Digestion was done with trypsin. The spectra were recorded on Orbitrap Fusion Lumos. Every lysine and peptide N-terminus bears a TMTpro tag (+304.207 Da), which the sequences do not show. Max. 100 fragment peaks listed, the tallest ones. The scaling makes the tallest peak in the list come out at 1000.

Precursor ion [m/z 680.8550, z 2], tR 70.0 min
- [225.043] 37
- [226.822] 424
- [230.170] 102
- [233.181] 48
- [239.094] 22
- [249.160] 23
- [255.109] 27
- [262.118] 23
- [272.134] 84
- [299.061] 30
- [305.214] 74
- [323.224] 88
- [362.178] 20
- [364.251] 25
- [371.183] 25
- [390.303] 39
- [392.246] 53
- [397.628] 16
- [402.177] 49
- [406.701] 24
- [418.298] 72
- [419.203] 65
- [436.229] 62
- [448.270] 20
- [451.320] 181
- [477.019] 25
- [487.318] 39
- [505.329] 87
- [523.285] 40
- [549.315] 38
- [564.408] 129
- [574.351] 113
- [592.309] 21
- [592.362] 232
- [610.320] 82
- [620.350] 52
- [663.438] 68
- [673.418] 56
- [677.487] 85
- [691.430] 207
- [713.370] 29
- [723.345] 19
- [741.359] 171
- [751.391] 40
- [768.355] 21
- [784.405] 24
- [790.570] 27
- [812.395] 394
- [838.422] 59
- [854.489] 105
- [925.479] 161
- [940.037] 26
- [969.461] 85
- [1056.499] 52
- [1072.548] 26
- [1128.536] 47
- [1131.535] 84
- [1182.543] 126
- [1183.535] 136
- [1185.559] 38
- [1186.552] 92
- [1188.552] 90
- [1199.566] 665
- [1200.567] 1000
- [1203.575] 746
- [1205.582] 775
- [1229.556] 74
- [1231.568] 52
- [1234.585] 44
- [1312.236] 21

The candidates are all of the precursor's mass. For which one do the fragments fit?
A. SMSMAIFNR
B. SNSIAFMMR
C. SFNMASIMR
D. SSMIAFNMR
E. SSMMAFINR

Choice A, SMSMAIFNR. Compare the matched b and y ions: 13 for A, 2 for B, 3 for C, 4 for D and 9 for E.

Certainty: 0.99
Fragment assignments: {"436.229": "y3", "549.315": "y4", "620.350": "y5", "751.391": "y6", "838.422": "y7", "969.461": "y8", "392.246": "b1", "523.285": "b2", "610.320": "b3", "741.359": "b4", "812.395": "b5", "925.479": "b6", "1072.548": "b7", "272.134": "y2-17", "419.203": "y3-17", "592.309": "b3-18", "723.345": "b4-18", "364.251": "a1", "784.405": "a5", "305.214": "intact tag"}